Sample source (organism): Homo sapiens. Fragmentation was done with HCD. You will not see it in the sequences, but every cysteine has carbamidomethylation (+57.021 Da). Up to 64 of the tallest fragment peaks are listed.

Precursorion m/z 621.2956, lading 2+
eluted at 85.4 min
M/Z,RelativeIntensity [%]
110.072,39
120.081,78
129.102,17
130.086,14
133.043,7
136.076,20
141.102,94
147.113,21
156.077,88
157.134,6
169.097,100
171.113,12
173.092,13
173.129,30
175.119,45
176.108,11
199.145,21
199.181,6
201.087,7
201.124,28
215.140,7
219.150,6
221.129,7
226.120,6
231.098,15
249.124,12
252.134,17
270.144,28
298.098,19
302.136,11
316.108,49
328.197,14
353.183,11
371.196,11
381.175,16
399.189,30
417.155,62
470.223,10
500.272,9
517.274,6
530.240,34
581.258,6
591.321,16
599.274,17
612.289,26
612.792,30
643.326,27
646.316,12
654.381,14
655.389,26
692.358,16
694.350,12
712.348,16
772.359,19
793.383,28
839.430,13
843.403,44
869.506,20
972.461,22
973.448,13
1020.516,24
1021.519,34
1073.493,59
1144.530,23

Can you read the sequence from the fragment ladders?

Neutral mass 1240.577 Da (precursor m/z 621.2956, 2+).

y ions read from the C-terminal end; the starting point is water plus a proton (19.018):
y1 156.077: +137.059 = H
y2 316.108: +160.031 = C(+57.02)
y3 417.155: +101.047 = T
y4 530.240: +113.085 = L/I
y5 643.326: +113.086 = L/I
y6 772.359: +129.033 = E
y7 843.403: +71.044 = A
y9 1073.493: +230.090 = a gap that may be E + T, or M + V (this step gives no order)
y10 1144.530: +71.037 = A
Remainder from the last y ion to MH+: 97.05 = P

b fragments, read from the N-terminus, starting with one proton (1.007):
b2 169.097: +168.090 = a gap that may be A + P (this step gives no order)
b3 270.144: +101.047 = T
b4 399.189: +129.045 = E
b5 470.223: +71.034 = A
b6 599.274: +129.051 = E
b7 712.348: +113.074 = L/I

The spectrum matches PATEAELLTCH, whose calculated mass is 1240.576 Da. The masses do not tell L from I, so that choice is not read from the ladders.

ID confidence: 99%
Interpreted peaks: b2 = 169.097, a2 = 141.102, y1 = 156.077, y3 = 417.155, y9 = 1073.493, y2 = 316.108, y7 = 843.403, immonium H = 110.072, y4 = 530.240, parent-H2O++ M+1 = 612.792, b4 = 399.189, b3 = 270.144, y5 = 643.326, parent-H2O++ = 612.289, y10 = 1144.530, y6 = 772.359, y2-H2O = 298.098, b6 = 599.274, b3-H2O = 252.134, b4-H2O = 381.175, b7 = 712.348, int TE = 231.098, int AT = 173.092, int ATE = 302.136, b5 = 470.223, int EA = 201.087, immonium C(cam) = 133.043, int LT = 215.140, b6-H2O = 581.258